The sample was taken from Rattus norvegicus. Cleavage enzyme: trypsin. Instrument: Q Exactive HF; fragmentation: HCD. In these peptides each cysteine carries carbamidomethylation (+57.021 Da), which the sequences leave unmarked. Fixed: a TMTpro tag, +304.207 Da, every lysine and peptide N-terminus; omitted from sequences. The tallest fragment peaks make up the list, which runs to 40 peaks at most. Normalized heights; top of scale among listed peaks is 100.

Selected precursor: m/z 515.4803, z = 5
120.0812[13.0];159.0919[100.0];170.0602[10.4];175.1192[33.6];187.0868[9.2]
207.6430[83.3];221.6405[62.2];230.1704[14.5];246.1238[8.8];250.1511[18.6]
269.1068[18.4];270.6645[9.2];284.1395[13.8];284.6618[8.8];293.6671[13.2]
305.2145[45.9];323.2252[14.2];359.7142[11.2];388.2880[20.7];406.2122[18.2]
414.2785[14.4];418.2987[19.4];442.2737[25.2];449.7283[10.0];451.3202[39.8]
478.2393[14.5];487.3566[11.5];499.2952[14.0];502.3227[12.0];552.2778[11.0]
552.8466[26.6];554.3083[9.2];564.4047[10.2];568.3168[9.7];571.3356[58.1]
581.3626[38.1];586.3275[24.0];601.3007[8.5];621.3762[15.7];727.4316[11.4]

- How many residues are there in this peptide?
  Residues: 17.

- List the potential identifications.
  HGSWGSGLDMHTKPWIR
Reliability: 99%
Competing matches: none

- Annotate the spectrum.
  - immonium W, 159.0919
- y1, 175.1192
- b1++, 221.6405
- b2++, 250.1511
- int. MH, 269.1068
- int. PW, 284.1395
- b3-H2O++, 284.6618
- b3++, 293.6671
- tag ion, 305.2145
- b5-H2O++, 406.2122
- a1, 414.2785
- b1, 442.2737
- b6-H2O++, 449.7283
- b7-H2O++, 478.2393
- b2, 499.2952
- y5++, 502.3227
- y6++, 552.8466
- y4-NH3, 554.3083
- b3-H2O, 568.3168
- y4, 571.3356
- b3, 586.3275
- b9++, 601.3007
- y7++, 621.3762

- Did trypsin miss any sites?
  No missed sites.